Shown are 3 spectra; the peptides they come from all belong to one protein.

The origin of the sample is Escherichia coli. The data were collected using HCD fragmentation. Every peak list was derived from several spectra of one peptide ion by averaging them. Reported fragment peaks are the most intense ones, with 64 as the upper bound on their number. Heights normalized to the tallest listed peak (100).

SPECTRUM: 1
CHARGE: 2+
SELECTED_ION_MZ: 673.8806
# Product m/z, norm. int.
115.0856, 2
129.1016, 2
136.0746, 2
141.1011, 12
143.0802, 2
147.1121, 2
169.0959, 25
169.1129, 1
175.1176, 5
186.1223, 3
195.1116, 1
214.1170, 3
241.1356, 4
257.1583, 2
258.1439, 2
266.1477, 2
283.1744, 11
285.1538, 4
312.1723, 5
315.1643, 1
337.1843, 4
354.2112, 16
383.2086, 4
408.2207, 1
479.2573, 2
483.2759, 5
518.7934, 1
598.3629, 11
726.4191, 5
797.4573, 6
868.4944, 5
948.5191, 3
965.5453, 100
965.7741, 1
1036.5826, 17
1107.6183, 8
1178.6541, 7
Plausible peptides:
- PAAAAPAAQPALAAR 0.99
Ions assigned: 965.55 -> y10+, 169.10 -> b2+, 1036.58 -> y11+, 141.10 -> a2+, 598.36 -> y6+, 1107.62 -> y12+, 1178.65 -> y13+, 797.46 -> y8+, 175.12 -> y1+, 483.28 -> y10++, 868.49 -> y9+, 726.42 -> y7+, 285.15 -> internal AAAA, 214.12 -> internal AAA, 948.52 -> y10-NH3+, 115.09 -> internal AA-CO, 479.26 -> b6+, 143.08 -> internal AA, 518.79 -> y11++

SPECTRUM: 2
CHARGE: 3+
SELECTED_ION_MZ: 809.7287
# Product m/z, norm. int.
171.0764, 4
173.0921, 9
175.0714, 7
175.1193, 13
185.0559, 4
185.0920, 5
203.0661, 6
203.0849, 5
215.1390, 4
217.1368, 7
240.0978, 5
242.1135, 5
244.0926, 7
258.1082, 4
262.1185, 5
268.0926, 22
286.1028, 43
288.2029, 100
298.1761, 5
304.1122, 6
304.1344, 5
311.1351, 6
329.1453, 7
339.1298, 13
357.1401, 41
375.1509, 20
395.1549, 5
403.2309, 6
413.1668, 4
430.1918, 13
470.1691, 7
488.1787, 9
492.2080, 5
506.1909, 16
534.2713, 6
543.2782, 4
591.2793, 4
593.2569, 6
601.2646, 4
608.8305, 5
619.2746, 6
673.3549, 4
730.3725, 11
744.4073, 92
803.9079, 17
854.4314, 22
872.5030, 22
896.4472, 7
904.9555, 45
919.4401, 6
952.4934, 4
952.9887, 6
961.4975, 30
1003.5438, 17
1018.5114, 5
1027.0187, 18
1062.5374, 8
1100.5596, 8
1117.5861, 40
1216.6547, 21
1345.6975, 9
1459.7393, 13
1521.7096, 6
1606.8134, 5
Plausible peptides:
- N[Deamidated]STAMLTTFNEVNMKPIMDLR 0.99
Ions assigned: 288.20 -> y2+, 744.41 -> y6+, 904.96 -> y15++, 286.10 -> b3-H2O+, 357.14 -> b4-H2O+, 1117.59 -> y9+, 961.50 -> y16++, 872.50 -> y7+, 854.43 -> y14++, 1216.65 -> y10+, 375.15 -> b4+, 1027.02 -> y17++, 1003.54 -> y8+, 803.91 -> y13++, 506.19 -> b5+, 1459.74 -> y12+, 175.12 -> y1+, 730.37 -> y12++, 173.09 -> internal TA, 1345.70 -> y11+, 488.18 -> b5-H2O+, 1100.56 -> y9-NH3+, 1062.54 -> y18++, 175.07 -> a2+, 896.45 -> y15-NH3++, 244.09 -> internal NE, 203.07 -> b2+, 952.99 -> y16-NH3++, 534.27 -> y4+, 304.11 -> b3+, 403.23 -> y3+, 619.27 -> b6+, 1606.81 -> y13+, 203.08 -> internal AM, 262.12 -> internal FN, 304.13 -> internal TAM, 492.21 -> internal TFNE, 1018.51 -> y17-NH3++, 608.83 -> y10++, 673.35 -> y11++, 952.49 -> y16-H2O++, 215.14 -> internal LT, 601.26 -> b6-H2O+, 185.06 -> b2-H2O+, 591.28 -> a6+

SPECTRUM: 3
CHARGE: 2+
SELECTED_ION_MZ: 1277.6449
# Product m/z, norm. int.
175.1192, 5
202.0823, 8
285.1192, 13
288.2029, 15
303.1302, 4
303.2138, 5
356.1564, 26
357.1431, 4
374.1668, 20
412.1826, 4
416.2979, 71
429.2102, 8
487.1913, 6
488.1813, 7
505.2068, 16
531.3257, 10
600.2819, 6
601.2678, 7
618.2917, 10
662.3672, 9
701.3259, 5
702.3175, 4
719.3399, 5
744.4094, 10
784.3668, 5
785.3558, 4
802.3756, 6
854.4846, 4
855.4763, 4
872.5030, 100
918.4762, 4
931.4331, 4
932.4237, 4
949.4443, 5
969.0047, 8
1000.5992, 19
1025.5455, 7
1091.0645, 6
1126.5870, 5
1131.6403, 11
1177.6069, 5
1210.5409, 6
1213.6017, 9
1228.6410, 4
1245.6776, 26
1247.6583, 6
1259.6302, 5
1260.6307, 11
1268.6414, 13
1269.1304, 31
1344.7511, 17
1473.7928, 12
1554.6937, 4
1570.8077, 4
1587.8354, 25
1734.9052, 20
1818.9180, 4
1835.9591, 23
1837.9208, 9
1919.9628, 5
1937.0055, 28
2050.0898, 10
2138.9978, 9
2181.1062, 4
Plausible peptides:
- NSTAMLTTFNEVNMKPIMDLRK 0.99
Ions assigned: 872.50 -> y7+, 416.30 -> y3+, 1269.13 -> prec-NH3++, 1937.01 -> y16+, 356.16 -> b4-H2O+, 1245.68 -> y10+, 1587.84 -> y13+, 1835.96 -> y15+, 1734.91 -> y14+, 374.17 -> b4+, 1000.60 -> y8+, 1344.75 -> y11+, 505.21 -> b5+, 1268.64 -> prec-H2O++, 285.12 -> b3-H2O+, 1473.79 -> y12+, 1131.64 -> y9+, 2050.09 -> y17+, 618.29 -> b6+, 531.33 -> y4+, 2139.00 -> b19+, 662.37 -> y5+, 202.08 -> b2+, 969.00 -> y16++, 1025.55 -> y17++, 488.18 -> b5-NH3+, 601.27 -> b6-NH3+, 802.38 -> b8-H2O+, 1210.54 -> b11+, 1091.06 -> y18++, 600.28 -> b6-H2O+, 719.34 -> b7+, 949.44 -> b9-H2O+, 701.33 -> b7-H2O+, 1126.59 -> y19++, 303.21 -> y2+, 1919.96 -> y16-NH3+, 357.14 -> b4-NH3+, 1570.81 -> y13-NH3+, 702.32 -> b7-NH3+, 1818.92 -> y15-NH3+, 1554.69 -> b14+, 2181.11 -> y18+, 303.13 -> b3+, 918.48 -> y15++, 855.48 -> y7-NH3+, 854.48 -> y7-H2O+

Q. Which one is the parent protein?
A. Dihydrolipoyllysine-residue succinyltransferase component of 2-oxoglutarate dehydrogenase complex (sucB, P0AFG6).

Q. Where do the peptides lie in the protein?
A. PAAAAPAAQPALAAR (160-174), NSTAMLTTFNEVNMKPIMDLR (197-217), NSTAMLTTFNEVNMKPIMDLRK (197-218).

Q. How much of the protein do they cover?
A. That is 37 of 405 residues, so 9%.